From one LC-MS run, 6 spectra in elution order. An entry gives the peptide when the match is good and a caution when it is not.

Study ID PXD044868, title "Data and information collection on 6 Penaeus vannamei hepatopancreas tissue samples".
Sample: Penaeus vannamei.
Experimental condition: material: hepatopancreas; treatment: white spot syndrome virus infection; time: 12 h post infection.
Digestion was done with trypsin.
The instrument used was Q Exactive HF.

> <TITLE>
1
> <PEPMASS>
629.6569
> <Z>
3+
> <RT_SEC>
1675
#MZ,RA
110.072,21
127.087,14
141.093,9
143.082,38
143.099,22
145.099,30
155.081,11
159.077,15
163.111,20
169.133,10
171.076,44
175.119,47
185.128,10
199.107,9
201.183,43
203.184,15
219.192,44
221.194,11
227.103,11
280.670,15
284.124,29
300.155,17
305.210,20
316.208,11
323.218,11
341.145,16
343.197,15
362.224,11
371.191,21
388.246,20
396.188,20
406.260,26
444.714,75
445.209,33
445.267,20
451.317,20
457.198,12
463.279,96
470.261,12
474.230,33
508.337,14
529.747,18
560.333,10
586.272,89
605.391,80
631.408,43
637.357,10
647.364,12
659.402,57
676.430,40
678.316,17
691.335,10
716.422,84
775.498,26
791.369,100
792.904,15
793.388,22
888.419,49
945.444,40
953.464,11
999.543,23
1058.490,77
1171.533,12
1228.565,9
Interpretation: (itraq8)-TGPVGP(ox)P(ox)GPP(ox)GFP(ox)GER [0.75]
Assigned peaks: 127.087 -> GP-CO internal; 143.082 -> GP(ox)-CO internal; 155.081 -> GP internal; 171.076 -> GP(ox) internal; 175.119 -> y1; 199.107 -> P(ox)P(ox)-CO internal; 227.103 -> P(ox)P(ox) internal; 284.124 -> GP(ox)P(ox) internal; 305.210 -> whole tag; 341.145 -> GP(ox)P(ox)G internal; 396.188 -> y7^2+; 406.260 -> b1; 444.714 -> y8^2+; 445.267 -> b2-H2O; 457.198 -> y4-NH3; 463.279 -> b2; 474.230 -> y4; 529.747 -> y10^2+; 560.333 -> b3; 586.272 -> y11^2+; 631.408 -> a4; 659.402 -> b4; 678.316 -> y6; 716.422 -> b5; 791.369 -> y7; 888.419 -> y8; 945.444 -> y9; 999.543 -> b8; 1058.490 -> y10; 1171.533 -> y11; 1228.565 -> y12

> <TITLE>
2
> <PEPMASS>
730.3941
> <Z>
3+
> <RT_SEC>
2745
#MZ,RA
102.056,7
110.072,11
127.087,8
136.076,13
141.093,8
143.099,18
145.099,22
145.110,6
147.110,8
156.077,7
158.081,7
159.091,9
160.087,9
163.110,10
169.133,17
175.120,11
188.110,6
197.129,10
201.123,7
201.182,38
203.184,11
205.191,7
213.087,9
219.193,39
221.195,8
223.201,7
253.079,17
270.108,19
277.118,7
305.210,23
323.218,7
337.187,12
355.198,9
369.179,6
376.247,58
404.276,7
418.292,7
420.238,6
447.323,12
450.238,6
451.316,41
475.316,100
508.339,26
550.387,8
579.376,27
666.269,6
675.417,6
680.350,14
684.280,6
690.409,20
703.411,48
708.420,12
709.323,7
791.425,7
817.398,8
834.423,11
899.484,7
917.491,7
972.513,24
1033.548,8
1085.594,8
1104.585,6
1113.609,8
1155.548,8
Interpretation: (itraq8)-AVPMPDGLAD(-h2o)DIEAGK(itraq8) [0.45]; or (itraq8)-AVPMPDGLADD(-h2o)IEAGK(itraq8) [0.40]
These differ only in where the modification sits.
Assigned peaks (first sequence): 102.056 -> imm. E; 169.133 -> VP-CO internal; 197.129 -> VP internal; 213.087 -> PD internal; 270.108 -> PDG internal; 305.210 -> whole tag; 376.247 -> b1; 447.323 -> a2; 451.316 -> y1; 475.316 -> b2; 508.339 -> y2; 579.376 -> y3; 675.417 -> a4; 690.409 -> y4-H2O; 703.411 -> b4; 708.420 -> y4; 972.513 -> b7; 1033.548 -> y7; 1085.594 -> b8; 1104.585 -> y8

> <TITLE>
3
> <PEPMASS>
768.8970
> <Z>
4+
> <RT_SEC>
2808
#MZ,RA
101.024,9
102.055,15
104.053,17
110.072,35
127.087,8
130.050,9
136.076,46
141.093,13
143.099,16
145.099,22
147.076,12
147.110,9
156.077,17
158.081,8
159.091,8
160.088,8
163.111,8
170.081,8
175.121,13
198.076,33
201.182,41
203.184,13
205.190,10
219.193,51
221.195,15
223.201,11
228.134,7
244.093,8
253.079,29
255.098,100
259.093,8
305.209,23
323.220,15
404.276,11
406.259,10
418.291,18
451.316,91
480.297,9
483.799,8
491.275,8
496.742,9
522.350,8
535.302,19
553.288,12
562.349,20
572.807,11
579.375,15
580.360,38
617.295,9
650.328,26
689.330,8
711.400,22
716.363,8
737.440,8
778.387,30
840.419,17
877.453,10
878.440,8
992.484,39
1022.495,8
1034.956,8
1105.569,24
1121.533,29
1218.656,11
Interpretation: (itraq8)-TEN(deam)QVDLLVVYAHEGGTTEMEK(itraq8) [0.98]
Molecular formula: C119[13C]14H214N32[15N]2O46S
Calculated mass: 3071.5583 Da
Matched intensity: 41%
Protein match: Uncharacterized protein (C7M84_022289, A0A3R7MS62)
Residues: 407-428
Assigned peaks: 102.055 -> imm. E; 104.053 -> imm. M; 110.072 -> imm. H; 136.076 -> imm. Y; 244.093 -> EGG internal; 305.209 -> whole tag; 406.259 -> b1; 451.316 -> y1; 535.302 -> b2; 562.349 -> y2-H2O; 580.360 -> y2; 650.328 -> b3; 711.400 -> y3; 778.387 -> b4; 877.453 -> b5; 878.440 -> y13^2+; 992.484 -> b6; 1105.569 -> b7; 1218.656 -> b8

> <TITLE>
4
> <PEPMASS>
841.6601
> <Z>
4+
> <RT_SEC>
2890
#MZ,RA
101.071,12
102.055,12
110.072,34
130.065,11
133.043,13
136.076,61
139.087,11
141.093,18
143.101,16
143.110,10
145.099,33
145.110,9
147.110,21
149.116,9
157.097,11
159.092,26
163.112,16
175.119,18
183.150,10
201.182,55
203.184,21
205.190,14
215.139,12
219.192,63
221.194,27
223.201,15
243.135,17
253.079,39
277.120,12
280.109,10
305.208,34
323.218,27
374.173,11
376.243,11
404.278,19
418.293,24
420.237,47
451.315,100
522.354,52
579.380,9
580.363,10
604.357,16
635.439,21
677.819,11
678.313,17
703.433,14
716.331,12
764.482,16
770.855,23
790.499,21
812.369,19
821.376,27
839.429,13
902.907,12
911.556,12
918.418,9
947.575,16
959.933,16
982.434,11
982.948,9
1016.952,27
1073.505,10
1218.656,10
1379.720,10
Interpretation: (itraq8)-N(deam)YRPVC(cam)GSDGETYNNIC(cam)FFEIAK(itraq8) [0.99]
Molecular formula: C134[13C]14H223N37[15N]2O46S2
Calculated mass: 3362.6161 Da
Matched intensity: 37%
Protein match: Kazal-type proteinase inhibitor (Q673H2)
Residues: 179-201
Assigned peaks: 102.055 -> imm. E; 133.043 -> imm. C(cam); 136.076 -> imm. Y; 420.237 -> b1; 451.315 -> y1; 522.354 -> y2; 635.439 -> y3; 677.819 -> b9^2+; 764.482 -> y4; 770.855 -> b11^2+; 812.369 -> b12-H2O^2+; 821.376 -> b12^2+; 902.907 -> b13^2+; 911.556 -> y5; 959.933 -> b14^2+; 1016.952 -> b15^2+; 1073.505 -> b16^2+; 1218.656 -> y7

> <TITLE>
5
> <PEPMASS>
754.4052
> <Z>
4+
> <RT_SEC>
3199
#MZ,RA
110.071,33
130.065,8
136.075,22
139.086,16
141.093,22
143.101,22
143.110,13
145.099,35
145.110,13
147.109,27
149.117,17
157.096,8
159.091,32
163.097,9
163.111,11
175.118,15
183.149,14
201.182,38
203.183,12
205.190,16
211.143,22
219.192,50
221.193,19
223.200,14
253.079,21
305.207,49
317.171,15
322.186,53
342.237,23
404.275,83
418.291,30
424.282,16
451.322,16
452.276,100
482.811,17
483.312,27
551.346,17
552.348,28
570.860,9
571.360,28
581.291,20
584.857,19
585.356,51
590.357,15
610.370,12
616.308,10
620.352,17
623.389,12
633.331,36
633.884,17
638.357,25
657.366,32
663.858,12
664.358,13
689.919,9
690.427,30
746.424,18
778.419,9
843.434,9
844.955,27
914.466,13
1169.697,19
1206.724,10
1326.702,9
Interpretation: (itraq8)-LSN(deam)GTWEYK(itraq8)PPSALDIPVDFR [0.90]
Molecular formula: C125[13C]14H212N32[15N]2O40
Calculated mass: 3013.6010 Da
Matched intensity: 24%
Protein match: Xanthine dehydrogenase (C7M84_013571, A0A3R7NW33)
Residues: 1165-1185
Assigned peaks: 136.075 -> imm. Y; 159.091 -> imm. W; 175.118 -> y1; 317.171 -> y5^2+; 322.186 -> y2; 418.291 -> b1; 581.291 -> PPSALD internal; 616.308 -> y5-NH3; 620.352 -> b3; 633.331 -> y5; 663.858 -> y12^2+; 664.358 -> y12^2+ isotope; 746.424 -> y6; 778.419 -> b5; 843.434 -> y7-H2O; 844.955 -> b9^2+; 1326.702 -> y12

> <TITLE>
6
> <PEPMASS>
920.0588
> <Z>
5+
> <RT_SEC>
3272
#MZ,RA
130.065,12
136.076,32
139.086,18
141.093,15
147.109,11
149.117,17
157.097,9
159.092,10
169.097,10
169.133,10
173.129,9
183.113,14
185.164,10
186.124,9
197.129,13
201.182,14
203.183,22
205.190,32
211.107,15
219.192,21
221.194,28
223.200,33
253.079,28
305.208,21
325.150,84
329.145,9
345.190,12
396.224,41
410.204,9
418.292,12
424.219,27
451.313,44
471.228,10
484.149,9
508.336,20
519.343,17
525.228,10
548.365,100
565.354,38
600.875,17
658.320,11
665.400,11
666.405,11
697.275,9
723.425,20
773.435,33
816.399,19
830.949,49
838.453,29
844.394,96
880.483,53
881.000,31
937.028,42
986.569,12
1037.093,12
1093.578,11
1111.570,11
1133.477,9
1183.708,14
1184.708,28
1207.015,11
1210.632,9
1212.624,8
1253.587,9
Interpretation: TSRPESWPPSQNGDGYFQGDGFLTVLVDSEEYGK(itraq8)PK(itraq8) [0.90]
Molecular formula: C192[13C]14H307N51[15N]2O66
Calculated mass: 4595.2706 Da
Matched intensity: 43%
Protein match: Protein containing Polysaccharide lyase family 8, central (C7M84_023749, A0A3R7QLT7)
Residues: 387-422
Assigned peaks: 136.076 -> imm. Y; 159.092 -> imm. W; 345.190 -> b3; 410.204 -> PPSQ internal; 451.313 -> y1; 471.228 -> b8^2+; 519.343 -> y4^2+; 548.365 -> y2; 600.875 -> y5^2+; 658.320 -> b6; 665.400 -> y6^2+; 773.435 -> y8^2+; 816.399 -> a7; 830.949 -> y9^2+; 844.394 -> b7; 880.483 -> y10^2+; 937.028 -> y11^2+; 986.569 -> y12^2+; 1037.093 -> y13^2+; 1183.708 -> y5-NH3; 1253.587 -> b11